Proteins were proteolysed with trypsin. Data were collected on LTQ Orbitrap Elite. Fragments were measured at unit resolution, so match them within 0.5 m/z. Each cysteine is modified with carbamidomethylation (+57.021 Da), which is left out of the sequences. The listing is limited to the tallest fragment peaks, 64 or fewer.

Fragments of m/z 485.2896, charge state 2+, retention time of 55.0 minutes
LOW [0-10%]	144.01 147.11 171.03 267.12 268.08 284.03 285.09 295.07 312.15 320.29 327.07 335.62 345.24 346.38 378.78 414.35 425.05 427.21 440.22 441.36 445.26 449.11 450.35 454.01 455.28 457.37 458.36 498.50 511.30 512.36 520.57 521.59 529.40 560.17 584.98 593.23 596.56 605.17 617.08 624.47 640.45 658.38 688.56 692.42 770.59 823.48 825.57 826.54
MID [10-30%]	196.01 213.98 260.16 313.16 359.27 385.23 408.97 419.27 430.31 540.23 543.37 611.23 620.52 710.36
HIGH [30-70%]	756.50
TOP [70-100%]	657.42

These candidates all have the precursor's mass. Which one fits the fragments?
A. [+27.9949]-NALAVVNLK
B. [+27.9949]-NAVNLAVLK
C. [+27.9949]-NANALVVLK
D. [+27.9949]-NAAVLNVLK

Best fit: B
Counting the matched b and y ions gives 10 for A, 16 for B, 12 for C and 11 for D.

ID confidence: fairly high
Labelled peaks: y6 657.42, y7 756.50, b3 313.16, y4 430.31, y3 359.27, b6 611.23, b7 710.36, b5 540.23, b2 213.98, y2 260.16, y5 543.37, b2-H2O 196.01, y6 13C 658.38, b3-H2O 295.07, b4 427.21, b8 823.48, b6-H2O 593.23, y6-NH3 640.45, b7-H2O 692.42, y1 147.11, y7++ 378.78